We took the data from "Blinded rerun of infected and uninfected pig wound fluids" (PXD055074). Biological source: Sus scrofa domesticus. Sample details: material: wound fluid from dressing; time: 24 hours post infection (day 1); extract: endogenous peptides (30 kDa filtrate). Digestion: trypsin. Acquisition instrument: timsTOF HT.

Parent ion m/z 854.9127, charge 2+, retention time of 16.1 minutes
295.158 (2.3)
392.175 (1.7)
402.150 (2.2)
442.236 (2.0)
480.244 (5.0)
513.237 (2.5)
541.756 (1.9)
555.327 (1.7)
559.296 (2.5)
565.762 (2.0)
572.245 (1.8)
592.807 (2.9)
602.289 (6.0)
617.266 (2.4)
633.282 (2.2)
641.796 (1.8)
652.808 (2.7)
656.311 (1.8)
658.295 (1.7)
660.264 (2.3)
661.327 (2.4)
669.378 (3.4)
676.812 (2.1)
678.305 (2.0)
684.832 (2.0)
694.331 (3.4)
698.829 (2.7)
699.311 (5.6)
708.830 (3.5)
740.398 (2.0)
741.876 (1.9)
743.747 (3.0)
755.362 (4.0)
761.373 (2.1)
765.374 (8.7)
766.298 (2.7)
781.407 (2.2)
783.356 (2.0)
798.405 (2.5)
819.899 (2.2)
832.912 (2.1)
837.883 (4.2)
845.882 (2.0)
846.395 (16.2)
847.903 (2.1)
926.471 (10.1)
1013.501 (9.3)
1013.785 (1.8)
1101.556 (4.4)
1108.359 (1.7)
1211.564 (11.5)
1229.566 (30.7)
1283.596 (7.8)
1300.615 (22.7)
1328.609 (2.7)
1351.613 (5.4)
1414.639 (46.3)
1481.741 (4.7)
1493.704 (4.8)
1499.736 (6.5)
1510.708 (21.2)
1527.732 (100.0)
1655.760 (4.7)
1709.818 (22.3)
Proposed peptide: AVDRLNEQSSEANLY (confidence 99%)
Mods: none
Elemental formula: C71H113N21O28
Calculated monoisotopic mass: 1707.8064 Da
Precursor mass error: +2.6 ppm
Backbone bonds with an ion: 10 of 14
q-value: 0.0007
Ions assigned:
295.158 (2.3) "unassigned"
392.175 (1.7) "y3-17"
402.150 (2.2) "unassigned"
442.236 (2.0) "b4"
480.244 (5.0) "y4"
513.237 (2.5) "unassigned"
541.756 (1.9) "b10-18^2"
555.327 (1.7) "b5"
559.296 (2.5) "unassigned"
565.762 (2.0) "unassigned"
572.245 (1.8) "unassigned"
592.807 (2.9) "unassigned"
602.289 (6.0) "unassigned"
617.266 (2.4) "unassigned"
633.282 (2.2) "unassigned"
641.796 (1.8) "b12-18^2"
652.808 (2.7) "unassigned"
656.311 (1.8) "unassigned"
658.295 (1.7) "unassigned"
660.264 (2.3) "unassigned"
661.327 (2.4) "unassigned"
669.378 (3.4) "b6"
676.812 (2.1) "unassigned"
678.305 (2.0) "y6-18"
684.832 (2.0) "unassigned"
694.331 (3.4) "unassigned"
698.829 (2.7) "b13-18^2"
699.311 (5.6) "b13-17^2"
708.830 (3.5) "unassigned"
740.398 (2.0) "unassigned"
741.876 (1.9) "unassigned"
743.747 (3.0) "unassigned"
755.362 (4.0) "b14-18^2"
761.373 (2.1) "unassigned"
765.374 (8.7) "unassigned"
766.298 (2.7) "unassigned"
781.407 (2.2) "unassigned"
783.356 (2.0) "y7"
798.405 (2.5) "b7"
819.899 (2.2) "unassigned"
832.912 (2.1) "unassigned"
837.883 (4.2) "unassigned"
845.882 (2.0) "unassigned"
846.395 (16.2) "parent-17^2"
847.903 (2.1) "unassigned"
926.471 (10.1) "b8"
1013.501 (9.3) "b9"
1013.785 (1.8) "unassigned"
1101.556 (4.4) "unassigned"
1108.359 (1.7) "unassigned"
1211.564 (11.5) "b11-18"
1229.566 (30.7) "b11"
1283.596 (7.8) "b12-17"
1300.615 (22.7) "b12"
1328.609 (2.7) "unassigned"
1351.613 (5.4) "unassigned"
1414.639 (46.3) "b13"
1481.741 (4.7) "unassigned"
1493.704 (4.8) "unassigned"
1499.736 (6.5) "a14"
1510.708 (21.2) "b14-17"
1527.732 (100.0) "b14"
1655.760 (4.7) "unassigned"
1709.818 (22.3) "unassigned"